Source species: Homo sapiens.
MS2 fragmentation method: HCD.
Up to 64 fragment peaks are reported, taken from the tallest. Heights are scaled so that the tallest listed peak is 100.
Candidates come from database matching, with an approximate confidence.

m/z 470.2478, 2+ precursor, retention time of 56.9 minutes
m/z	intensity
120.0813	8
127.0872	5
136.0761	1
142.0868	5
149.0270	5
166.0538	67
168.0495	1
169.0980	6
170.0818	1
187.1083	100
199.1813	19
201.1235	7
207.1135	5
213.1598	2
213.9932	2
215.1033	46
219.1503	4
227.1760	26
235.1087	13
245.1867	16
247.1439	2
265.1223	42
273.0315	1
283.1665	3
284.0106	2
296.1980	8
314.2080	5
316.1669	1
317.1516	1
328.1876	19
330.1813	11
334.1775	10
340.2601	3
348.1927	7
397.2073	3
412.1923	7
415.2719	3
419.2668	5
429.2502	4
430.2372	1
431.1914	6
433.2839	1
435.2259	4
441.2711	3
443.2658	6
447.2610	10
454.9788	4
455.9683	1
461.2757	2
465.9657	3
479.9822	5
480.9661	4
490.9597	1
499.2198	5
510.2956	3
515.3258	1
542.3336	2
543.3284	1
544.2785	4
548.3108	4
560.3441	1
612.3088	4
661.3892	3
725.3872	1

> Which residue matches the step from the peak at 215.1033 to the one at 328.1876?
Subtraction gives 113.0843, which matches the residue mass of leucine or isoleucine (L/I) (113.0841).

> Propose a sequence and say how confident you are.
DVLLSFVM(ox)
Certainty: near certain, 99%

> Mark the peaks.
immonium F = 120.0813; y1 = 166.0538; a2 = 187.1083; internal-LL-CO = 199.1813; y2-CH4SO = 201.1235; internal-SF-CO = 207.1135; internal-VL = 213.1598; b2 = 215.1033; internal-FV-CO = 219.1503; internal-LL = 227.1760; internal-SF = 235.1087; internal-FV = 247.1439; y2 = 265.1223; internal-LLS-H2O = 296.1980; internal-LLS = 314.2080; internal-SFV-H2O = 316.1669; b3 = 328.1876; internal-SFV = 334.1775; y3-CH4SO = 348.1927; y3 = 412.1923; y4-CH4SO = 435.2259; b4 = 441.2711; internal-LSFV = 447.2610; internal-LLSF = 461.2757; y4 = 499.2198; b5-H2O = 510.2956; y5-CH4SO = 548.3108; y5 = 612.3088; y6-CH4SO = 661.3892; y6 = 725.3872

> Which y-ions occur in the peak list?
y1, y2, y3, y4, y5 and y6.

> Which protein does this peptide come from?
Protein FAM234B (FAM234B, A2RU67), residues 163 to 170.